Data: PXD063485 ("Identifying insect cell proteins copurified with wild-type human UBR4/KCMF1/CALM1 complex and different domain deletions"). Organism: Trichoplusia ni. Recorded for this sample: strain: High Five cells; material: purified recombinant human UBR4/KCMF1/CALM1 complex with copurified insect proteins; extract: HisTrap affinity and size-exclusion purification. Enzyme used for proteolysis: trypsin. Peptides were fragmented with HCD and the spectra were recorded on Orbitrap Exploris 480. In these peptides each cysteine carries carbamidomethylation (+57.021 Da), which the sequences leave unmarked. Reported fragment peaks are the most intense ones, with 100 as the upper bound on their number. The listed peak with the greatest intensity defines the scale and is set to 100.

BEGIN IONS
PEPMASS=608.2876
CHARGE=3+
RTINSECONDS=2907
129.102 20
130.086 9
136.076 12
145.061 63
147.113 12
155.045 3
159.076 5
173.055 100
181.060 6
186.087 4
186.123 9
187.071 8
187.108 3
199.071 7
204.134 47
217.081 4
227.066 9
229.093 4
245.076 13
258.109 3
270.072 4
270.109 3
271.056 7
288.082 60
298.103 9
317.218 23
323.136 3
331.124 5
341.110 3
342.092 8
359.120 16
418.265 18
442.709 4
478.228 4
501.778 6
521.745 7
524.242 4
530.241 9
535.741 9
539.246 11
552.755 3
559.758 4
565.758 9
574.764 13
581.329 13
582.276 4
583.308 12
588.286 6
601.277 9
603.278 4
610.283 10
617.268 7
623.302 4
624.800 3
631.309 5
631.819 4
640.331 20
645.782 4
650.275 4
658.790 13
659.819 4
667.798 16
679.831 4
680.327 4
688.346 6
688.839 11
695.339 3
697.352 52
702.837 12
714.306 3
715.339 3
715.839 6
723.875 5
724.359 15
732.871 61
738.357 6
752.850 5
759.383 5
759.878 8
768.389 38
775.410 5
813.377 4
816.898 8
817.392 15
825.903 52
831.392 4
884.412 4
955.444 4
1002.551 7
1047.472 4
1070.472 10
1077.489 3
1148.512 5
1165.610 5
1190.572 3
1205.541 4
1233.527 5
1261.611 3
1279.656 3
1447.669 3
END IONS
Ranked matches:
1. (+43.01)-EDAANNYARGHYTIGK | 0.90
Mods: carbamylation on the N-terminus
Formula: C77H115N25O27
Explained intensity: 69%
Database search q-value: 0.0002
Precursor neutral mass: 1821.841 Da
Order not fixed by the main ion series: A8-R9, G10-H11
Fragment matches: y1-H2O = 129.10, y1-NH3 = 130.09, immonium Y = 136.08, a1 = 145.06, y1 = 147.11, int(DA-CO) = 159.08, b1 = 173.06, int(AN) = 186.09, y2-H2O = 186.12, int(DA) = 187.07, y2-NH3 = 187.11, y2 = 204.13, int(NN) = 229.09, int(DAA) = 258.11, b2-H2O = 270.07, b2 = 288.08, y3 = 317.22, a3 = 331.12, b3-H2O = 341.11, b3 = 359.12, y4 = 418.27, y9^2 = 501.78, y5 = 581.33, y10^2 = 583.31, y11-NH3^2 = 631.82, y11^2 = 640.33, y12-H2O^2 = 688.35, y12-NH3^2 = 688.84, y12^2 = 697.35, y13-NH3^2 = 724.36, y13^2 = 732.87, y14-H2O^2 = 759.38, y14-NH3^2 = 759.88, y14^2 = 768.39, y7 = 775.41, y15-H2O^2 = 816.90, y15-NH3^2 = 817.39, y15^2 = 825.90, y9 = 1002.55, y10 = 1165.61, y11 = 1279.66